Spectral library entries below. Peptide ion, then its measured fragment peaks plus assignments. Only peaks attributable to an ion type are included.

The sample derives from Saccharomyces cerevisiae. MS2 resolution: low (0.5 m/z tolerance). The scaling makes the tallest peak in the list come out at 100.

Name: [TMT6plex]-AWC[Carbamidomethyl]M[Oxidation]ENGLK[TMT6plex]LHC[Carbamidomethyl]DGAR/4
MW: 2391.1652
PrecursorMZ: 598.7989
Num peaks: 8
303.11 3 y3+
487.19 3 b2+
578.52 37 y5+
582.89 100 y13+++
593.40 5 y8++
649.94 3 y9++
678.57 11 y10++
715.16 3 y6+
Probability: 99%

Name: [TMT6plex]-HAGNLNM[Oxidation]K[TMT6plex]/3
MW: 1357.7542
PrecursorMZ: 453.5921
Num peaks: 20
262.13 5 y2++
305.41 29 b4++
319.26 22 y3++
361.78 32 b5++
367.22 8 b1+
376.08 30 y1+ or y4++
418.83 42 b6++
447.84 100 prec-H2O+++
483.74 8 b7-NH3++ or b7-H2O++
492.38 30 b7++
495.20 3 b3+
496.89 3 y7++
523.31 25 y2+
524.47 4 y2+ M+1
609.35 17 b4+
610.38 2 b4+ M+1
637.45 30 y3+
722.33 13 b5+
723.37 3 b5+ M+1
836.37 3 b6+
Probability: 99%